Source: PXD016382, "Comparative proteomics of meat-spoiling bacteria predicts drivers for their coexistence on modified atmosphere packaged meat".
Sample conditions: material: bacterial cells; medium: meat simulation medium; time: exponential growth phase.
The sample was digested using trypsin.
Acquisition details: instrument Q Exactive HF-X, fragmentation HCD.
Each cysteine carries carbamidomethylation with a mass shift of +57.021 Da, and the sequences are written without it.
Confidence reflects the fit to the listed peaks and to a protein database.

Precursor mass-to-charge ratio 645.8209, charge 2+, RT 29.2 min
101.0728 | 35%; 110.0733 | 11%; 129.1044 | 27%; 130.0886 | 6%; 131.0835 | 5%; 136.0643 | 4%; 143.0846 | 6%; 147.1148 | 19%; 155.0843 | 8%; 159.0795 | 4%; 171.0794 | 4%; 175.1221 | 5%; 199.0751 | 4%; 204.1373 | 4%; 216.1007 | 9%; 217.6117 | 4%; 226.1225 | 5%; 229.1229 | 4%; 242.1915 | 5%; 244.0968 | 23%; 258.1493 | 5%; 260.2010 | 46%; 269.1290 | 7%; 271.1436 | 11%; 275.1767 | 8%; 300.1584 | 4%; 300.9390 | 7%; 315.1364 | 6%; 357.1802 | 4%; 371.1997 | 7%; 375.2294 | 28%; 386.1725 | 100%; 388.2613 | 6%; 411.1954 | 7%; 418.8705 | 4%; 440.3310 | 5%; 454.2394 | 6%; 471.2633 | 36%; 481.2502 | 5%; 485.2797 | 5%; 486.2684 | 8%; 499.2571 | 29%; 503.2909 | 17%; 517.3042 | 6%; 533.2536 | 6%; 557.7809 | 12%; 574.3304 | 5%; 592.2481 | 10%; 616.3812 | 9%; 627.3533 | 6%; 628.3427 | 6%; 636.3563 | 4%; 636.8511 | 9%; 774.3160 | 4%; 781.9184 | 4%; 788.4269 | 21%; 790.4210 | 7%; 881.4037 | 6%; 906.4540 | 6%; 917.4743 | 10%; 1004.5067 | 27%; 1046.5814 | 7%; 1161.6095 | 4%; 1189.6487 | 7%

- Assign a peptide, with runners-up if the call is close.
  ASQSEGDVELQK
Conf.: 99%

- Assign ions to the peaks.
  101.0728 [imm(Q)], 129.1044 [y(1)-H2O], 130.0886 [y(1)-NH3], 131.0835 [a(2)], 147.1148 [y(1)], 159.0795 [b(2)], 258.1493 [y(2)-NH3], 269.1290 [b(3)-H2O], 275.1767 [y(2)], 388.2613 [y(3)], 517.3042 [y(4)], 557.7809 [y(10)-H2O++], 616.3812 [y(5)], 788.4269 [y(7)], 917.4743 [y(8)], 1004.5067 [y(9)]

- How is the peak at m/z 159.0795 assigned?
  The ion observed at m/z 159.0795 is b(2). It represents the first 2 residues (AS), charge 1+.

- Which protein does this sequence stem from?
  ATP-dependent Clp protease ATP-binding subunit ClpX (clpX, A0A1D2K6L5, Brochothrix thermosphacta), residues 100 to 111.

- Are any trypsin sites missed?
  No, none.

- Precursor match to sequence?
  The mass error is +13.4 ppm, as the calculated m/z is 645.8122.